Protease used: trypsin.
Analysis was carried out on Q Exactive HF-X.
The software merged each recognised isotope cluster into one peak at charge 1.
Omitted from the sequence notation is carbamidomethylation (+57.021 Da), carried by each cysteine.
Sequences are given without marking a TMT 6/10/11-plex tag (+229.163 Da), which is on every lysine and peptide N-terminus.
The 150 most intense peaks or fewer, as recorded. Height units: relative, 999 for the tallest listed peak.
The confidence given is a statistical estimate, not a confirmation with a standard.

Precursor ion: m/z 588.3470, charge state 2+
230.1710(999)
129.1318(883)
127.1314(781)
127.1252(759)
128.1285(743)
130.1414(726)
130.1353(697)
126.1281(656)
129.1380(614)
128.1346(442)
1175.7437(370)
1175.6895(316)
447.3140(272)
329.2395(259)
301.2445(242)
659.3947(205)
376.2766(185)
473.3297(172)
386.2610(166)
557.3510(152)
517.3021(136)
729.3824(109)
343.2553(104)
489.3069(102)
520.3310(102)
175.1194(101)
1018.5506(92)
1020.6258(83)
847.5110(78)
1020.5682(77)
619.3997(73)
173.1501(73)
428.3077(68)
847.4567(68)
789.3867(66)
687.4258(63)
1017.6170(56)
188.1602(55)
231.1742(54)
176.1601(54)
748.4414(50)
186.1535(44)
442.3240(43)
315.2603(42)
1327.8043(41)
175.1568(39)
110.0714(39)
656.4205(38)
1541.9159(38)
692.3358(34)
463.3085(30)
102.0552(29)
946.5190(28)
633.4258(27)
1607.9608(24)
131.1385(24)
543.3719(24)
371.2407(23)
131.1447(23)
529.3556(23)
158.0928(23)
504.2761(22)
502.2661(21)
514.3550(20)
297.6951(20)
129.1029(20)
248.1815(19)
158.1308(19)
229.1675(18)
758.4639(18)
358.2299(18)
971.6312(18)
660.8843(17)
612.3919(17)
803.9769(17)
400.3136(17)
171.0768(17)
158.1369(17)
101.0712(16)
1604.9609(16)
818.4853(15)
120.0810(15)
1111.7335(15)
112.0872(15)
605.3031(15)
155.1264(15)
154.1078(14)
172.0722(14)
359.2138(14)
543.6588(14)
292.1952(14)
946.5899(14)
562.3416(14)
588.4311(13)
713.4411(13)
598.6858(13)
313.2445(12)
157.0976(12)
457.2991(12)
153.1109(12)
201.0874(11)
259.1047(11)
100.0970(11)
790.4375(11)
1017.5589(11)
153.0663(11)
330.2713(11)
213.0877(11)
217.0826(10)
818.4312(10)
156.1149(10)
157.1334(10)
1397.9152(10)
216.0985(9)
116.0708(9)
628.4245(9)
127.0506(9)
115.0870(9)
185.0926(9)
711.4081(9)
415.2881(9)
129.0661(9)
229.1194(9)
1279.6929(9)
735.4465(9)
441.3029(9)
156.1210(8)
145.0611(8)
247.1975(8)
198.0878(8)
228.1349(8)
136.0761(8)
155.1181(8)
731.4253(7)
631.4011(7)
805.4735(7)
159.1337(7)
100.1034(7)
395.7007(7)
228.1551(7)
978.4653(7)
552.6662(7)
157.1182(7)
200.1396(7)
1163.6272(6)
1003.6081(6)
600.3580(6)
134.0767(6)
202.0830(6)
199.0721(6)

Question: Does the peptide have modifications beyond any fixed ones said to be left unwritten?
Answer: No modifications to list.

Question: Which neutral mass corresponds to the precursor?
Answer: Neutral mass = 2 × (m/z − 1.00728) = 1174.679 Da.

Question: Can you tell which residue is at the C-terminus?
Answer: Lysine, written K.

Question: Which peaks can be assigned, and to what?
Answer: 126.1281 reporter ion | 127.1252 reporter ion | 127.1314 reporter ion | 128.1285 reporter ion | 128.1346 reporter ion | 129.1318 reporter ion | 129.1380 reporter ion | 130.1353 reporter ion | 130.1414 reporter ion | 131.1385 reporter ion | 131.1447 reporter ion | 230.1710 intact tag | 231.1742 intact tag isotope | 301.2445 a1 | 329.2395 b1 | 376.2766 y1 | 386.2610 b2 | 447.3140 y2 | 489.3069 a3 | 517.3021 b3 | 562.3416 y3 | 659.3947 y4 | 729.3824 b5 | 790.4375 y5 | 847.4567 y6 | 1175.6895 precursor

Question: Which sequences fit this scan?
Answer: VGMPDAK
Probability correct: 99%

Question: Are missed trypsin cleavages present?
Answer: Count: 0.

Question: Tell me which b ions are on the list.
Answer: b1, b2, b3 and b5.

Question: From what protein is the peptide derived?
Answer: Chromodomain-helicase-DNA-binding protein 7 (CHD7, Q9P2D1), residues 1821 to 1827.

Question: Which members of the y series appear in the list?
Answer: y1, y2, y3, y4, y5 and y6.